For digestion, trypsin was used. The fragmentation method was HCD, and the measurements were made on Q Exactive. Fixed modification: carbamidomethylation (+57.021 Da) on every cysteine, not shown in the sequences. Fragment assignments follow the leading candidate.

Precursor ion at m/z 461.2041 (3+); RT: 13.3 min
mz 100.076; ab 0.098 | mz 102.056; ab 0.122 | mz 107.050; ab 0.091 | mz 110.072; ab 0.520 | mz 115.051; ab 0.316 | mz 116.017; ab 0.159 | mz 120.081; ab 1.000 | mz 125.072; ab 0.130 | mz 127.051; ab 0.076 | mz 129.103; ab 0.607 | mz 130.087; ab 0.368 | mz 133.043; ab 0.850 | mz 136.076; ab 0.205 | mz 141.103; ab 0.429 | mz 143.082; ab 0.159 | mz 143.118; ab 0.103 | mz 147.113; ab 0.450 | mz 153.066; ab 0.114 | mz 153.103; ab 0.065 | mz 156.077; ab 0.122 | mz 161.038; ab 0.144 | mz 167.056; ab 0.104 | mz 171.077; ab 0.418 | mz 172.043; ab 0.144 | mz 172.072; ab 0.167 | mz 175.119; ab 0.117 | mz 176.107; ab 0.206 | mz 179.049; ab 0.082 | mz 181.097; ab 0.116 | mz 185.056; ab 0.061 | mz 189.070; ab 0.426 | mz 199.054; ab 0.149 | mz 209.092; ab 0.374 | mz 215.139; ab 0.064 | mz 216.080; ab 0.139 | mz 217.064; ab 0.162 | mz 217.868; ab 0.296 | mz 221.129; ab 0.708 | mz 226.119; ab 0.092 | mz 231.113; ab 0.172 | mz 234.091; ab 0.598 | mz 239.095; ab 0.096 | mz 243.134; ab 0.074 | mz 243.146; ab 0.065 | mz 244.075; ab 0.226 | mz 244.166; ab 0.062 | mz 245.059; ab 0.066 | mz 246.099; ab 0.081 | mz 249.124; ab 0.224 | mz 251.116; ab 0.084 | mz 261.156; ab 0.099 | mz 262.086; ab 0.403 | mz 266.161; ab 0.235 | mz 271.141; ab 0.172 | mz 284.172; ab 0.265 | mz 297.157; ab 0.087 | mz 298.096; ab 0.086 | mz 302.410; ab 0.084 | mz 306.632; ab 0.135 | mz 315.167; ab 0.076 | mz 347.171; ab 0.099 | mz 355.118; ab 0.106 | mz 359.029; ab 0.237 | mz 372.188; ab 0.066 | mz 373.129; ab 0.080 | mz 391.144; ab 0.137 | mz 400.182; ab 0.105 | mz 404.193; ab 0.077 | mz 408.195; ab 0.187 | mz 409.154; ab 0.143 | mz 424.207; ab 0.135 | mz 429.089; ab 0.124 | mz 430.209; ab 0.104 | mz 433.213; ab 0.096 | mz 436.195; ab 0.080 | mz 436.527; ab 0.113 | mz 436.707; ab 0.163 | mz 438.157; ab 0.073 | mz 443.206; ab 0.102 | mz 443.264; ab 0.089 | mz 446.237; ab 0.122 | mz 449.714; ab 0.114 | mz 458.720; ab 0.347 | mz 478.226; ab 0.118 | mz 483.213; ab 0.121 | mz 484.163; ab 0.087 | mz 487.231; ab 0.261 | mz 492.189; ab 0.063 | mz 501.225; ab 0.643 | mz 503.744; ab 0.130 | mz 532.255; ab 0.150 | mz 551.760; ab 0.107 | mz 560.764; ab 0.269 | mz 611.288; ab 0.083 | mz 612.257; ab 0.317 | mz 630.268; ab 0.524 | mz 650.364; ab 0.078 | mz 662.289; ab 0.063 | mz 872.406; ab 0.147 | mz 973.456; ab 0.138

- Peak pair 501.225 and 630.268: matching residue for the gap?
  The two peaks differ by 129.043; this matches glutamate (E), residue mass 129.043.

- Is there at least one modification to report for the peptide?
  Yes. To be listed: a diglycine remnant of ubiquitin on K5.

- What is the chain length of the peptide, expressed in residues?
  A total of 10 residues.

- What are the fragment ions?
  102.06 E immonium | 110.07 H immonium | 120.08 F immonium | 129.10 y1-H2O | 130.09 y1-NH3 | 133.04 a1 | 147.11 y1 | 221.13 int. TF-CO | 231.11 int. TF-H2O | 234.09 a2 | 244.08 b2-H2O | 249.12 int. TF | 251.12 y4²⁺ | 262.09 b2 | 266.16 y2-H2O | 284.17 y2 | 298.10 int. CH | 306.63 y5-H2O²⁺ | 355.12 int. GCH | 372.19 int. K(gg)E | 391.14 b3-H2O | 409.15 b3 | 436.71 y6²⁺ | 478.23 y7-H2O²⁺ | 483.21 y4-H2O | 484.16 int. EGCH | 487.23 y7²⁺ | 492.19 b4-H2O | 501.23 y4 | 551.76 y8-H2O²⁺ | 560.76 y8²⁺ | 611.29 y9²⁺ | 612.26 y5-H2O | 630.27 y5 | 872.41 y6 | 973.46 y7

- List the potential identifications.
  CTFTK(gg)EGCHK, 99%

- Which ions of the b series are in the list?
  b2 and b3.

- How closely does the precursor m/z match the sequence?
  The m/z calculates to 461.2044, so the error is -0.7 ppm.